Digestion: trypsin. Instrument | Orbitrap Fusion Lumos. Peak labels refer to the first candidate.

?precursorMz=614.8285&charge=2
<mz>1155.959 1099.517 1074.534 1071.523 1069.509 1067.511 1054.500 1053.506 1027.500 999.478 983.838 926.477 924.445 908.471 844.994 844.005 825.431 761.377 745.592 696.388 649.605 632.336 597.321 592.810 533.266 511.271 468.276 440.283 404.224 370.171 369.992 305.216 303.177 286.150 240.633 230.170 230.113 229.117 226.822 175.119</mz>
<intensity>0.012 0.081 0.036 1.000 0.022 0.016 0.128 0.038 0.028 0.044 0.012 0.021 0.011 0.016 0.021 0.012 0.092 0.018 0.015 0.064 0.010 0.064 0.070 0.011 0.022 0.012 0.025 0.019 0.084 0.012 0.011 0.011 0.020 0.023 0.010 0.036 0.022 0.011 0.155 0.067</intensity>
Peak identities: y(1) at 175.119 | y(2) at 303.177 | y(3) at 404.224 | y(4) at 533.266 | y(5) at 632.336 | y(6) at 761.377 | b(1) at 468.276 | b(2) at 597.321 | b(3) at 696.388 | b(4) at 825.431 | b(5) at 926.477 | y(2)-NH3 at 286.150 | b(5)-H2O at 908.471 | a(1) at 440.283 | cleaved tag at 305.216
Possible sequences:
#1 (tmtpro)-YQ(deam)VETQR, very high, 99%
Modified residues: a TMTpro tag on the N-terminus and deamidation on Q2; Neutral mass: 1227.642 Da